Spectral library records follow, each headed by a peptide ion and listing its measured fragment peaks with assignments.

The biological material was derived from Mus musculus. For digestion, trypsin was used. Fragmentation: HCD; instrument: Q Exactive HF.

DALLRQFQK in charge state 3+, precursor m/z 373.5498
- (101.0713,10) = immonium Q
- (102.0556,6)
- (103.0218,4)
- (104.0530,3)
- (110.0715,19)
- (112.0872,3) = immonium R-NH3
- (113.0711,3)
- (114.0552,4)
- (120.0810,33) = immonium F
- (124.0393,3)
- (129.0657,7)
- (129.1025,83) = y1-H2O
- (130.0658,4)
- (130.0865,46) = y1-NH3
- (132.0811,3)
- (134.9934,7)
- (136.0764,6)
- (141.0659,22)
- (142.0508,3)
- (147.1129,75) = y1
- (157.1337,68) = internal AL-CO
- (157.1481,3)
- (158.0813,3)
- (159.0766,100) = a2
- (159.0906,5)
- (169.0610,3) = b2-H2O
- (170.0601,3)
- (173.1289,7)
- (185.1286,16) = internal AL
- (187.0715,30) = b2
- (187.0883,3)
- (195.1130,4)
- (199.1805,20) = internal LL-CO
- (201.1226,2)
- (213.2390,12)
- (216.1128,4)
- (219.0876,2)
- (227.1761,7) = internal LL
- (229.1295,4)
- (237.1240,8)
- (240.1343,10)
- (244.1080,3)
- (246.1815,4)
- (253.1661,3)
- (254.1505,4)
- (258.1455,8) = y2-NH3
- (259.1668,3)
- (260.1969,11)
- (261.1580,4)
- (265.1180,2)
- (270.1932,2) = internal LR
- (284.1679,3)
- (285.0096,9)
- (287.0070,18)
- (315.7087,11)
- (316.1509,13)
- (328.7015,2)
- (338.2159,2)
- (345.1898,3) = y5-NH3++
- (353.7047,11) = y5++
- (355.0234,3)
- (355.0699,24)
- (357.0684,28)
- (359.2643,2)
- (361.8679,6)
- (383.2762,4) = internal LLR
- (398.2531,4) = internal LRQ
- (401.7323,14) = y6-NH3++
- (402.2394,7)
- (410.2453,69) = y6++
- (415.2164,3)
- (426.2404,4)
- (433.2549,2)
- (449.2640,3)
- (458.2729,11) = y7-NH3++
- (466.7881,64) = y7++
- (493.7878,2)
- (494.3071,2)
- (502.3074,13) = y8++
- (502.8022,3)
- (511.3379,4) = internal LLRQ
- (517.3271,6)
- (545.3195,11) = internal LRQF
- (560.2972,2) = internal RQFQ
- (561.3239,34)
- (630.4117,4)
- (645.3801,2)
- (646.3763,3)
- (658.4050,15)
- (673.3768,12)
- (675.4314,3)
- (689.3718,3) = y5-NH3
- (691.3917,4)
- (706.4005,7) = y5
- (729.4462,2)
- (758.4675,4)
- (759.4573,3)
- (786.4618,15)
- (802.4557,4) = y6-NH3
- (819.4867,3) = y6
Est. probability: 0.99

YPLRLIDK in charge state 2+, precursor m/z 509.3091
- (101.0715,6)
- (102.0555,9)
- (104.0533,32)
- (105.0664,7)
- (110.0717,53)
- (116.0706,12)
- (120.0811,27)
- (129.1024,53) = y1-H2O
- (130.0866,46) = y1-NH3
- (136.0758,100) = immonium Y
- (142.0689,6)
- (143.0818,7)
- (143.1182,10)
- (147.0443,5)
- (147.1129,72) = y1
- (161.0926,9)
- (169.1336,17)
- (171.1138,6)
- (173.0930,9)
- (175.0904,3)
- (185.1656,5)
- (187.0905,16)
- (189.0877,8)
- (197.1284,11)
- (202.0829,5)
- (207.1140,3)
- (216.0988,3)
- (226.1188,4)
- (230.0769,10)
- (233.1289,10) = a2
- (235.0943,9)
- (237.1369,5)
- (244.1298,5) = y2-H2O
- (255.1096,5)
- (261.1245,6) = b2
- (262.1401,36) = y2
- (265.1535,14)
- (268.1688,3)
- (272.1353,5)
- (285.6385,5)
- (286.1409,9)
- (305.1492,7)
- (314.1486,3)
- (327.1333,3)
- (333.1771,28)
- (349.1730,9)
- (354.7260,6)
- (364.2087,6)
- (383.1963,10)
- (385.2077,7)
- (418.7700,10) = y7-H2O++
- (427.7771,84) = y7++
- (432.2453,13)
- (435.2049,9)
- (470.2099,3)
- (470.7139,6)
- (471.2142,6)
- (477.2783,10)
- (500.7992,6) = parent-NH3++
- (504.2782,7)
- (521.7361,6)
- (529.2994,53)
- (537.2903,3)
- (545.8063,25)
- (570.2738,7)
- (578.2561,3)
- (578.7529,11)
- (579.2465,12)
- (580.3200,3)
- (589.3475,3)
- (595.8245,7)
- (598.2687,7)
- (603.3144,14)
- (603.8182,14)
- (627.2878,10)
- (631.3468,6)
- (631.8469,9)
- (643.3940,7) = b5
- (644.4078,7) = y5
- (655.2844,85)
- (659.8387,5)
- (668.8387,17)
- (678.3818,3)
- (708.4389,20) = internal PLRLID
- (726.4451,7)
- (728.4816,10) = a6
- (740.3677,23)
- (741.3502,9)
- (756.4799,13) = b6
- (757.4944,22) = y6
- (758.3721,14)
- (768.3705,23)
- (854.5489,35) = y7
- (871.5068,28) = b7
- (882.4217,9)
- (889.5205,8)
- (933.5087,6)
- (980.4232,3)
- (997.4498,5)
- (1044.5345,3)
Est. probability: 0.99